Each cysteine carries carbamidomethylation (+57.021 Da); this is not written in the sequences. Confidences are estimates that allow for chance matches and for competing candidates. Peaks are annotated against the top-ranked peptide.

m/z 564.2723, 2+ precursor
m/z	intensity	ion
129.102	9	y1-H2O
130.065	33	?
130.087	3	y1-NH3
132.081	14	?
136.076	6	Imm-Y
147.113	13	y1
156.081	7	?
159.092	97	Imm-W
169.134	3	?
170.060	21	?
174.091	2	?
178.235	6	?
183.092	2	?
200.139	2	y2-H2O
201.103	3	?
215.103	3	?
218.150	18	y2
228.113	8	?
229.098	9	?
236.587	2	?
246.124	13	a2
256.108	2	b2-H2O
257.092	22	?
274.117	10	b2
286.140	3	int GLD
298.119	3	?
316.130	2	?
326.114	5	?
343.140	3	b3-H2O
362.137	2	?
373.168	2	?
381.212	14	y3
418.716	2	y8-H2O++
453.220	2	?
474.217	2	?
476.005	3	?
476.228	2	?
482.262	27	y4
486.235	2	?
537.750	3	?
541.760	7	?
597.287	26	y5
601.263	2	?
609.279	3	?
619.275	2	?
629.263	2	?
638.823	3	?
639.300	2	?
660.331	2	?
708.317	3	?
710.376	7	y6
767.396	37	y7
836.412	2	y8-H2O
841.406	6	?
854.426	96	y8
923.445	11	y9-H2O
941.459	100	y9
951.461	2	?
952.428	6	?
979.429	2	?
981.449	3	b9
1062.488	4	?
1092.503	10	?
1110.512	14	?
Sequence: WSSGLDTYAK (confidence 0.99)
Error: +0.5 ppm | Bonds covered: 9 of 9 | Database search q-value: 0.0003 | Protein: Polyglutamine-binding protein 1 (LOC113504893, A0A7E5WR25) | Residues: 233-242

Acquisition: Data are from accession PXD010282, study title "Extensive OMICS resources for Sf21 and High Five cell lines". The study covers Spodoptera frugiperda and Trichoplusia ni. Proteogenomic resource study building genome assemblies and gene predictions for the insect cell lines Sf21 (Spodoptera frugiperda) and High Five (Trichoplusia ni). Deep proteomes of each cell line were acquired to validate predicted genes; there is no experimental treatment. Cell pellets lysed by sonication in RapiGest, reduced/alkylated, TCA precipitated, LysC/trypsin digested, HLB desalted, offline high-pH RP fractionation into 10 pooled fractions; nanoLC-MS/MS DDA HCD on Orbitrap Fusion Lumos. Sample conditions: strain: High Five; material: cells; extract: tryptic peptides, high pH reversed-phase prefractionated; method: MaxQuant Andromeda peak list, HCD FTMS. The sample was digested using trypsin. Multiply charged fragments may be listed at their singly charged m/z, since the data were charge-deconvoluted.